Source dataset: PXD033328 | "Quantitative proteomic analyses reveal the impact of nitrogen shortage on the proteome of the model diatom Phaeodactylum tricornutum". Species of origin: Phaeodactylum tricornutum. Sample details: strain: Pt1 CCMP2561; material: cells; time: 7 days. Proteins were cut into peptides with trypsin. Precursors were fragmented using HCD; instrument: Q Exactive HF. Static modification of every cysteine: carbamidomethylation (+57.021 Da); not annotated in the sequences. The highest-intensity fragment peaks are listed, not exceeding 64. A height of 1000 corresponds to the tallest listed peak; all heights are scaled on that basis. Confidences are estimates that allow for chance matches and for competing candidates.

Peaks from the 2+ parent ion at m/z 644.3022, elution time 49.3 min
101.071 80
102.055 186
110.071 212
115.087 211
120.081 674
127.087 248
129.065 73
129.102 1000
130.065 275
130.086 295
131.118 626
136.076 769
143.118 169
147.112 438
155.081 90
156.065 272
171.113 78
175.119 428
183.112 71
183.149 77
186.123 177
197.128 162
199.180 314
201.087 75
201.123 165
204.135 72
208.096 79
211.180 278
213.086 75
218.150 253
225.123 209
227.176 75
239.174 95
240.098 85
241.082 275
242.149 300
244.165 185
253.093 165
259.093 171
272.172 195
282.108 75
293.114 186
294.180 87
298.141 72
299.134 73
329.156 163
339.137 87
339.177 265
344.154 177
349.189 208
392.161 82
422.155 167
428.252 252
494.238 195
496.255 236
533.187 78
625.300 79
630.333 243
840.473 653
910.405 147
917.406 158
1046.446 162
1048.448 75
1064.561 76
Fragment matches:
y1 +K: 147.112
y2 +A: 218.150
y3 +M: 349.189
y4 +F: 496.255
y5 +E: 625.300
y7 +YE: 917.406
y8 +E: 1046.446
b2 +LQ: 242.149
y1-H2O: 129.102
y1-NH3: 130.086
y2-NH3: 201.123
b2-NH3: 225.123
internal EYE: 422.155
imm(Q): 101.071
imm(E): 102.055
imm(F): 120.081
imm(Y): 136.076
Best hit: LQEYEEFMAK (confidence 0.99)
Modifications: none
Calculated mass: 1286.5853 Da
Bond coverage: 7 of 9
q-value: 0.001
Neutral mass: 1286.590 Da
Order not shown by the fragments: L1-Q2, Y4-E5